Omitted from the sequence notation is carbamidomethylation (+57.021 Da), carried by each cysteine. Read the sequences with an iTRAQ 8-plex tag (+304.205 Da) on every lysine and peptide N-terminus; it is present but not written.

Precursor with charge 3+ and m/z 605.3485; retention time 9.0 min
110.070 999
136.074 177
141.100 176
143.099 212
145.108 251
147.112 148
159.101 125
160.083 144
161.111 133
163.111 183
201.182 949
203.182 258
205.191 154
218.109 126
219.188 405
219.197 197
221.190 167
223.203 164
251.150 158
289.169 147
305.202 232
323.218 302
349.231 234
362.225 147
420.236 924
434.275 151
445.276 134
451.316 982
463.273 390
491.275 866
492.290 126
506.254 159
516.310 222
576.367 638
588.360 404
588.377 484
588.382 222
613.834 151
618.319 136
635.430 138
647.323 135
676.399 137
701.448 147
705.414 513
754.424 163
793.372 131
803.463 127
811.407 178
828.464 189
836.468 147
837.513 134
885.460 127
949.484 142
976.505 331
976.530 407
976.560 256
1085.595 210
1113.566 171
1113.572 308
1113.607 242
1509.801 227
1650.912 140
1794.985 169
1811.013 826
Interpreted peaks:
451.32	y1 +K
588.38	y2 +H
420.24	b1 +D
976.53	b6
613.83	b8++ +LH
110.07	imm. H
Peptide candidates:
* DNTLDLLHHK, 0.85
Mods: only the fixed ones; Elemental formula: C66[13C]14H132N22[15N]2O23; Theoretical neutral mass: 1813.0308 Da; Explained intensity: 22%; Bond coverage: 4 of 9; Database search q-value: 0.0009; Protein match: Chalcone/stilbene synthase N-terminal domain-containing protein (Ahy_A05g024845, A0A445D7A5); Position in protein: 123-132; Measured neutral mass: 1813.024 Da; Stretches of unproven order: N2-L6, L7-H8

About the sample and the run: Sample organism: Arachis hypogaea. Experimental condition: run type: fraction series; material: shell; extract: high-pH reversed-phase peptide fraction; itraq channels: mixed treatment conditions. The protein sample was treated with trypsin for digestion. Measured on TripleTOF 5600.